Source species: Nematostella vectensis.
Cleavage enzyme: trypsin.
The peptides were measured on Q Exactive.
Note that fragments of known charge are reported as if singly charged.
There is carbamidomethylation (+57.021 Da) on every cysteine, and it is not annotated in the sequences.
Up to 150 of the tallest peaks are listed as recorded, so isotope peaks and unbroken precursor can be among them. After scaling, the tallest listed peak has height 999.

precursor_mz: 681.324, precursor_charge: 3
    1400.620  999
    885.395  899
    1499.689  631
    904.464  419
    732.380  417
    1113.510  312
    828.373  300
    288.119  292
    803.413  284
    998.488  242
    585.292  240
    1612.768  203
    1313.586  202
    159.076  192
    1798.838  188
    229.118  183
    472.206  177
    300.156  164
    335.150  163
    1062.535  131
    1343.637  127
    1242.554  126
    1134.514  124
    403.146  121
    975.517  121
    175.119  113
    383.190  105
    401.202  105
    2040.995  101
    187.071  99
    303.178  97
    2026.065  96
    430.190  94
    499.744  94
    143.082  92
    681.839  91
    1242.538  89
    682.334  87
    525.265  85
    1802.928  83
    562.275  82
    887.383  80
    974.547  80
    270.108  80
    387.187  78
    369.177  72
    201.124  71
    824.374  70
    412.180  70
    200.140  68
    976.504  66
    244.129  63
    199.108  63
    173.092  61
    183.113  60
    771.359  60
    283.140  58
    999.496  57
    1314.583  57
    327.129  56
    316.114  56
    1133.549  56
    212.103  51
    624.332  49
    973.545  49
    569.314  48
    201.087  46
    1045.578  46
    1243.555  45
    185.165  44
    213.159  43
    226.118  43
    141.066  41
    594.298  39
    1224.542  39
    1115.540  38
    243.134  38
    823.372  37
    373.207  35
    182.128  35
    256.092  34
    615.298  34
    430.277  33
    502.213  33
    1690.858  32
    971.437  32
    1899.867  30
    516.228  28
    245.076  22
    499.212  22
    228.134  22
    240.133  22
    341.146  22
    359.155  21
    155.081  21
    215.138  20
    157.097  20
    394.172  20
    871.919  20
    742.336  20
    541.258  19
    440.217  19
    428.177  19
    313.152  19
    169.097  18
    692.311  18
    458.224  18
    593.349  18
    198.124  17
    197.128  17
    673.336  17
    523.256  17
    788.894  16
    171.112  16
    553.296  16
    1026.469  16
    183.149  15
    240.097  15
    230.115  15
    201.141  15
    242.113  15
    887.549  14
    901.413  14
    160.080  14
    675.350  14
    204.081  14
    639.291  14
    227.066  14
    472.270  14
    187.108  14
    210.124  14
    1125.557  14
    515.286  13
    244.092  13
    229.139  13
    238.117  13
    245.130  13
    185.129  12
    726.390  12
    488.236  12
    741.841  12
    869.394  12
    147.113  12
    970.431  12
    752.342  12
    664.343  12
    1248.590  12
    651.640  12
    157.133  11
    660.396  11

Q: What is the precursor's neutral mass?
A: 2040.950 Da [(m/z − 1.00728) × 3].

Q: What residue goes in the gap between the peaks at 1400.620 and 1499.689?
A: The two peaks differ by 99.069; this matches valine (V), residue mass 99.068.

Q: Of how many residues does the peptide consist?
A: Its length is 20 residues.

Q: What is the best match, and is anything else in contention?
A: AATGEIVSAEDLGGADLHCR [very high, 99%]

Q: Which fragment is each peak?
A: {"141.066": "int. TG-H2O", "143.082": "b2", "155.081": "int. AT-H2O", "159.076": "int. TG", "160.080": "int. TG M+1", "169.097": "int. VS-H2O", "171.112": "int. LG", "173.092": "int. AT", "175.119": "y1", "185.165": "int. IV-CO", "187.071": "int. GE", "187.108": "int. VS", "201.087": "int. AE", "201.124": "int. DL-CO", "212.103": "int. ATG-H2O", "213.159": "int. IV", "215.138": "int. EI-CO", "226.118": "b3-H2O", "227.066": "int. ED-H2O", "228.134": "int. LGG", "229.118": "int. DL", "230.115": "int. ATG", "243.134": "int. EI", "244.092": "int. GAD", "244.129": "b3", "245.076": "int. ED", "245.130": "b3 M+1", "270.108": "int. TGE-H2O", "283.140": "b4-H2O", "288.119": "int. TGE", "300.156": "int. GEI", "316.114": "int. AED", "335.150": "y2", "359.155": "int. ATGE", "387.187": "int. VSAE", "401.202": "int. TGEI", "403.146": "int. SAED", "412.180": "b5-H2O", "430.190": "b5", "472.206": "y3", "499.744": "y9++", "525.265": "b6-H2O", "585.292": "y4", "624.332": "b7-H2O", "741.841": "y14-NH3++", "742.336": "y14-NH3++ M+1", "771.359": "y6", "828.373": "y7", "885.395": "y8", "998.488": "y9", "999.496": "y9 M+1", "1026.469": "b11-H2O", "1113.510": "y10", "1224.542": "y11-H2O", "1242.554": "y11", "1243.555": "y11 M+1", "1313.586": "y12", "1314.583": "y12 M+1", "1400.620": "y13", "1499.689": "y14", "1612.768": "y15", "1798.838": "y17", "1899.867": "y18"}

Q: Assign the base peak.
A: The annotation at m/z 1400.620 is y13, which stands for the last 13 residues (SAEDLGGADLHCR), charge 1+.

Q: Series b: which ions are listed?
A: b2, b3 and b5.

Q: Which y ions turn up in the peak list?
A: y1, y2, y3, y4, y6, y7, y8, y9, y10, y11, y12, y13, y14, y15, y17 and y18.

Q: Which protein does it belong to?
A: methylcrotonoyl-CoA carboxylase (NEMVEDRAFT_v1g204823, A7S0B5), residues 201 to 220.